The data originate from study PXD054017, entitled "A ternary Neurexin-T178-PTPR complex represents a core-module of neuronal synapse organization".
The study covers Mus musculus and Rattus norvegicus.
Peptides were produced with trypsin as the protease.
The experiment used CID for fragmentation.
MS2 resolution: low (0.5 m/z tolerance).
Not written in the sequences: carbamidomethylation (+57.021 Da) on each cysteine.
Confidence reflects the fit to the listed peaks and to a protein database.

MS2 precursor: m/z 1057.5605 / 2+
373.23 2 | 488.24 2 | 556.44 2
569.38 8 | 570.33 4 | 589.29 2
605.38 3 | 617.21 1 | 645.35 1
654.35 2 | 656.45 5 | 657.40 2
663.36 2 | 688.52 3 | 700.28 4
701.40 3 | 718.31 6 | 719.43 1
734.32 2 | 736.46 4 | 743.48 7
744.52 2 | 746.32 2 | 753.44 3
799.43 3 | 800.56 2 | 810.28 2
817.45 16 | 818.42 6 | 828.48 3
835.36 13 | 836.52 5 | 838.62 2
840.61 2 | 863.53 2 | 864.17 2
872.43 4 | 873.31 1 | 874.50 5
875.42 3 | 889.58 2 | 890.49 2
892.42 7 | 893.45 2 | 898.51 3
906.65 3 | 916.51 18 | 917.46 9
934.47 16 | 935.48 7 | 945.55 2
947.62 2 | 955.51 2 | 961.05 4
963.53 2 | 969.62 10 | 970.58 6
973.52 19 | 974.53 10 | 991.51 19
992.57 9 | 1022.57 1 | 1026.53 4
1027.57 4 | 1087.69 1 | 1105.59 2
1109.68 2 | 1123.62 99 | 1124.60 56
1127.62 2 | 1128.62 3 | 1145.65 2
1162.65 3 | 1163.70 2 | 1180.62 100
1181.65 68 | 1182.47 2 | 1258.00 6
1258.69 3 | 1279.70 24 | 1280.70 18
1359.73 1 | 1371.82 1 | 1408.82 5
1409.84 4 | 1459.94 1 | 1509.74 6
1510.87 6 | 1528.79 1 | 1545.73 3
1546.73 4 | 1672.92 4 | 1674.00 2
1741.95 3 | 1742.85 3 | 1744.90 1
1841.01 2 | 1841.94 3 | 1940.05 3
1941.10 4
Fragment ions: {"y3": 373.23, "y5": 569.38, "y5 isotope": 570.33, "b6": 605.38, "y6": 656.45, "y6 isotope": 657.40, "b7-H2O": 688.52, "y7": 743.48, "y7 isotope": 744.52, "b8-H2O": 817.45, "b8": 835.36, "b8 isotope": 836.52, "b9-H2O": 916.51, "b9-H2O isotope": 917.46, "b9": 934.47, "b9 isotope": 935.48, "y9": 969.62, "y9 isotope": 970.58, "b10-H2O": 973.52, "b10-H2O isotope": 974.53, "b10": 991.51, "b10 isotope": 992.57, "y10": 1026.53, "y11-H2O": 1105.59, "y11": 1123.62, "y11 isotope": 1124.60, "b12-H2O": 1127.62, "b12": 1145.65, "y12-H2O": 1162.65, "y12": 1180.62, "y12 isotope": 1181.65, "y13": 1279.70, "y13 isotope": 1280.70, "y14": 1408.82, "y14 isotope": 1409.84, "y15": 1509.74, "y15 isotope": 1510.87, "b16": 1545.73, "y16": 1672.92, "y16 isotope": 1674.00, "b18": 1741.95, "b18 isotope": 1742.85, "b20": 1940.05}
Leading candidate: VTAVAYTEVGPGPESSPVVVR
Certainty: very high, 99%
Alternative assignments: none found
Modifications: none
Calculated monoisotopic mass: 2113.1055 Da
Error: +0.4 ppm
Backbone bonds with an ion: 13 of 20